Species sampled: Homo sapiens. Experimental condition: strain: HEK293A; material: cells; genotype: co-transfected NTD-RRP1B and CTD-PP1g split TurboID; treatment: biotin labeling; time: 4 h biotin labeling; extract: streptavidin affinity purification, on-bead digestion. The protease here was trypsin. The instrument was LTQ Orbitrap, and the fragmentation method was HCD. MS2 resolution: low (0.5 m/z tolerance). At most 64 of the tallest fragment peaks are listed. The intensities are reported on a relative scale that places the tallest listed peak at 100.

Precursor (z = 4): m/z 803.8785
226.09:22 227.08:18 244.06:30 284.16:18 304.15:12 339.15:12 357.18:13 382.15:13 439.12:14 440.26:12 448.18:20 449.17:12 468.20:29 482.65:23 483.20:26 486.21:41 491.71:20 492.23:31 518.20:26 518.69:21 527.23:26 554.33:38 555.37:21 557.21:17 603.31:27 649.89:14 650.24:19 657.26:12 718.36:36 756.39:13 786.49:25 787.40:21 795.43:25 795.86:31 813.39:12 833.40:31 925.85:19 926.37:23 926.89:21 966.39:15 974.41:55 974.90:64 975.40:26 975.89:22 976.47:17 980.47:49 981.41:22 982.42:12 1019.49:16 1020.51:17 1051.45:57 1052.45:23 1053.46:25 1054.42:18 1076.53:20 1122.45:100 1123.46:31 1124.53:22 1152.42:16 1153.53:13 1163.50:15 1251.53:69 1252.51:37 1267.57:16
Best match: (+27.99)-AHREMLESAVLPPEDMSQSGPSGSHPQGPR 0.20; or AHREMLES(+27.99)AVLPPEDMSQSGPSGSHPQGPR 0.10
Measured neutral mass: 3211.485 Da
Fragment annotation, taking the likeliest candidate: y5 at 554.33 | y10 at 1019.49 | y11 at 1076.53 | y12 at 1163.50 | y18 2+ at 926.37 | y19 2+ at 974.90 | y19 3+ at 650.24 | b7 2+ at 448.18 | b8 2+ at 491.71 | b9 at 1053.46 | b9 2+ at 527.23 | b10 at 1152.42 | b9 iso1 at 1054.42 | b10 iso1 at 1153.53